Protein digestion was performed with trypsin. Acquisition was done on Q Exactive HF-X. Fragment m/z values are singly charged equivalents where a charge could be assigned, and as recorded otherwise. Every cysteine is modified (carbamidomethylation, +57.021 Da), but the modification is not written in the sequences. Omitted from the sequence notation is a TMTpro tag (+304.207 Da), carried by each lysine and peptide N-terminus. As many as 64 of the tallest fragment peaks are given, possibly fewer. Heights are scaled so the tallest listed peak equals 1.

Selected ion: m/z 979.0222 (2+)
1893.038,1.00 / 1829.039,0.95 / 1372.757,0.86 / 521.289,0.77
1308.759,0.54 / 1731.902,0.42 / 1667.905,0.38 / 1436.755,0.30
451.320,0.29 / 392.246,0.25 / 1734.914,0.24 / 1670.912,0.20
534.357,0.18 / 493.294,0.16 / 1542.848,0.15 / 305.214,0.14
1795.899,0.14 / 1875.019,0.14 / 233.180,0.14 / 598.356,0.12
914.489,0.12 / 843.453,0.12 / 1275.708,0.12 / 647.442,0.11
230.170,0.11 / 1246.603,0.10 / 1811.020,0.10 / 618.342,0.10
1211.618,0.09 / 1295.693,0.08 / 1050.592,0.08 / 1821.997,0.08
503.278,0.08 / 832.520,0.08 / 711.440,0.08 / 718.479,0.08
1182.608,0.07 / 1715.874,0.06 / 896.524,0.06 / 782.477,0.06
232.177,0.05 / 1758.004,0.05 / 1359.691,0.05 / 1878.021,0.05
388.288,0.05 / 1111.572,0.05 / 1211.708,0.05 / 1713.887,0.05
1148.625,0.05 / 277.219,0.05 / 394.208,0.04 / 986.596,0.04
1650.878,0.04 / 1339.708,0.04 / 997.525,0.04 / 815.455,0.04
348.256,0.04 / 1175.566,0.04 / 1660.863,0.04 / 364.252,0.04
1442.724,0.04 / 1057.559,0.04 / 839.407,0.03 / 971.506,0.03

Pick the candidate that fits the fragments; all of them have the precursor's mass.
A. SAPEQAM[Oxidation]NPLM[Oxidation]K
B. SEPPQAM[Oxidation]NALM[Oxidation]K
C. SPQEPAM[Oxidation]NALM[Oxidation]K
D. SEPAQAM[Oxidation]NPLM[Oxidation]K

B

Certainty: 99%
Assigned peaks:
305.214  intact tag
364.252  a1
392.246  b1
394.208  internal PPQA
451.320  y1
493.294  a2
503.278  b2-H2O
521.289  b2
534.357  y2-CH4SO
598.356  y2
618.342  b3
647.442  y3-CH4SO
711.440  y3
718.479  y4-CH4SO
782.477  y4
815.455  a5
832.520  y5-CH4SO
843.453  b5
896.524  y5
914.489  b6
997.525  b7-CH4SO
1050.592  y7-CH4SO
1111.572  b8-CH4SO
1175.566  b8
1182.608  b9-CH4SO
1246.603  b9
1275.708  y9-CH4SO
1295.693  b10-CH4SO
1339.708  y9
1359.691  b10
1372.757  y10-CH4SO
1436.755  y10
1442.724  b11-CH4SO